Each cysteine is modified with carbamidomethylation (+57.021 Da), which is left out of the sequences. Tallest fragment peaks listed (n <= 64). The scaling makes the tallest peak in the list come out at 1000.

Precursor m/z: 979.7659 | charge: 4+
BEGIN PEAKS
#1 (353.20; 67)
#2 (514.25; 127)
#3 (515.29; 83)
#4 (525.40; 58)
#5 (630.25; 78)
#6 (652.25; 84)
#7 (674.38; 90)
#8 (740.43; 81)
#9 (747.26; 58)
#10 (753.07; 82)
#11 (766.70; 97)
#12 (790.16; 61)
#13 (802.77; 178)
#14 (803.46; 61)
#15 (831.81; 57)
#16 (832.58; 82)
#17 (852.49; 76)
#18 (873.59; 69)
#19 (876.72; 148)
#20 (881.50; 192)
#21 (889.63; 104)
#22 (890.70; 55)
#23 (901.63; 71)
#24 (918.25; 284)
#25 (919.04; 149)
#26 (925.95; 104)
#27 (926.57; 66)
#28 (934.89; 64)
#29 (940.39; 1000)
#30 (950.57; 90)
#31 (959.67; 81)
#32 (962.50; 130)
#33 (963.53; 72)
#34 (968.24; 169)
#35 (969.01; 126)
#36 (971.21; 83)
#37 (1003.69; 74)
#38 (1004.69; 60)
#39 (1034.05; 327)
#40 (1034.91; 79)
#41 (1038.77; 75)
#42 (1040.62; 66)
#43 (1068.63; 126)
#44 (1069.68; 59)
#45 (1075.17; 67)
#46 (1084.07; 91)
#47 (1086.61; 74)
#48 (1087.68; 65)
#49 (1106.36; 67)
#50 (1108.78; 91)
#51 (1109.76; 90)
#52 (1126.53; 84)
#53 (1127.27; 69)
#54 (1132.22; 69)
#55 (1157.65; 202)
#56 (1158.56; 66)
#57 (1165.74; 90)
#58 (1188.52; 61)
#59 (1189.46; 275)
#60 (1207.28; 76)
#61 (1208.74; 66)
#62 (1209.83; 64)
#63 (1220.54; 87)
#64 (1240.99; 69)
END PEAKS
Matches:
#1 APAIATGLAVSRPDLAVFVMTGDGDALSIGGN(+0.98)HLIHAMR	moderate, 75%
#2 another sequence or form	very weak, 25%
Measured neutral mass: 3915.034 Da
Peak labels: y20++ (1034.05); y18++ (918.25); b17++ (802.77); y4 (514.25); y17++ (889.63); b19++ (925.95); b9 (766.70); b12 (1108.78); b16++ (753.07); y19-H2O++ (959.67); y6 (740.43); b4 (353.20)

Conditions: The sample was obtained from Cutibacterium granulosum DSM 20700. For digestion, trypsin was used. Which instrument and fragmentation? Orbitrap Fusion Lumos and CID. Expect fragment mass errors of up to 0.5 m/z.